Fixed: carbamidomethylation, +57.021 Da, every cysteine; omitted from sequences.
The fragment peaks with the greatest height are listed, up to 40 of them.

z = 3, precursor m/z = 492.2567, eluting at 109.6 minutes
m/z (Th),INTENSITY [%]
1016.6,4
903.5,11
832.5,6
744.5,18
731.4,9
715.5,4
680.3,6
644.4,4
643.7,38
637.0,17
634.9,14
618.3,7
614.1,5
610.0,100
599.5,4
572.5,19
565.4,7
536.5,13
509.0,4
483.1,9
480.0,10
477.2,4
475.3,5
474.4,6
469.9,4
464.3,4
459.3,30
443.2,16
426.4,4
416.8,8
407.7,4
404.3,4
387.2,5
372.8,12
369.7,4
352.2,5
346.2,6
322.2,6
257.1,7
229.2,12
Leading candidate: GMADQDITAILQAK
Posterior probability: 0.90
PTMs: none
Elemental formula: C62H107N17O22S
Monoisotopic mass: 1473.7497 Da
Share of listed intensity explained: 47%
Backbone bonds with an ion: 6 of 13
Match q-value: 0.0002
Source protein: Trehalose-6-phosphate hydrolase (treA, P39795)
Measured neutral mass: 1473.748 Da
Order taken from the database: G1-D6, Q12-K14
Peak annotations:
346.2 → y3+
372.8 → y7++
416.8 → b8++
443.2 → b9-H2O++
459.3 → y4+
509.0 → b10++
565.4 → b11++
572.5 → y5+
599.5 → y11-H2O++
618.3 → b6+
634.9 → y12-H2O++
643.7 → y6+ or y12++
731.4 → b7+
744.5 → y7+
832.5 → b8+
903.5 → b9+
1016.6 → b10+

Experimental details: Sample from Bacillus subtilis subsp. subtilis str. 168. Sample conditions: strain: 168 trp+; material: cells; extract: trypsin digest; method: LTQ Orbitrap Elite, CID. Protease used: trypsin. Precursor fragmentation: CID. The fragment scans are low resolution (about ±0.5 m/z).